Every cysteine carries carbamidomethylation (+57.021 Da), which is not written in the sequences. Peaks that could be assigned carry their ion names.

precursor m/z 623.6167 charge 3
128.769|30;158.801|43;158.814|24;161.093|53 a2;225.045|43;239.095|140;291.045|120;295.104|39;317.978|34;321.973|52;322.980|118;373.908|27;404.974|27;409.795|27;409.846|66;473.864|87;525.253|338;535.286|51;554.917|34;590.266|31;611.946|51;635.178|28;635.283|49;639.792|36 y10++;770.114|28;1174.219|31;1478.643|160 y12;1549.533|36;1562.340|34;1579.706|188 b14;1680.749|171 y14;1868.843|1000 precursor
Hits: {"TSTTAEKTDEEEKEDR": 0.90}
Modifications: none
Monoisotopic mass: 1867.8283 Da
Precursor error: -0.0 ppm
Cleavages seen: 4 of 15
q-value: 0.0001
Protein: ATP-dependent RNA helicase DDX19A (DDX19A, Q9NUU7)
Species: Homo sapiens

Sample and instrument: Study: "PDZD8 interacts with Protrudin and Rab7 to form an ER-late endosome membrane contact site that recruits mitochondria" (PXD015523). Sample: Homo sapiens. The sample: strain: HCT116; material: cells; treatment: DSP crosslinking; extract: immunoprecipitation, on-bead tryptic digest. The digestion used trypsin. Measurements were performed with Q Exactive Plus as the instrument. Fragments with a clear isotope pattern were recalculated as singly charged ions.